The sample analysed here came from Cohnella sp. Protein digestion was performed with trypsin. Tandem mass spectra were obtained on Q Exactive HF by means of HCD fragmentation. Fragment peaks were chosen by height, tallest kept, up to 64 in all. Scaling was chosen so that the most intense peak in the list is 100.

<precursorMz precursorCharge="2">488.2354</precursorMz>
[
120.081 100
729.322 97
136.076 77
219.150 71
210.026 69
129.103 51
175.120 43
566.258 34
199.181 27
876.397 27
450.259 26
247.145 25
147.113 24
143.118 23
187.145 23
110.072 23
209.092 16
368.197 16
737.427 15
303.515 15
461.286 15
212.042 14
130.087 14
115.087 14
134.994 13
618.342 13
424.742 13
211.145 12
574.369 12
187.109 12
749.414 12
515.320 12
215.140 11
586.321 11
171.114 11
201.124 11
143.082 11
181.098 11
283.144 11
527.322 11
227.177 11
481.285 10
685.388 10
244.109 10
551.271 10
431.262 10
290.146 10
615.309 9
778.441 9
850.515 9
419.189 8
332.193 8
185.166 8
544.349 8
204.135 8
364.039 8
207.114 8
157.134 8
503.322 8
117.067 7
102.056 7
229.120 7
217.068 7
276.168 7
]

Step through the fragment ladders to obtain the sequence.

Precursor m/z = 488.2354, charge = 2+, neutral mass = 974.456 Da.

y ions read from the C-terminal end; the starting point is water plus a proton (19.018):
y1 175.120: +156.102 = R
y2 290.146: +115.026 = D
y3 419.189: +129.043 = E
y4 566.258: +147.069 = F
y5 729.322: +163.064 = Y
y6 876.397: +147.075 = F
Going from the last y ion to the whole peptide (MH+): 99.07 = V

The peptide comes out as VFYFEDR, calculated mass 974.450 Da.

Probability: 0.99
Ion assignments:
imm E 102.06
imm F 120.08
imm Y 136.08
y1 175.12
a2 219.15
b2 247.15
y2 290.15
y3 419.19
y4 566.26
y5 729.32
y6 876.40
Probably co-isolated: KEGSLAVYAIVGQK [z=3] - y1 147.11, y3 332.19, y4 431.26, y5 544.35, b6 586.32, b7 685.39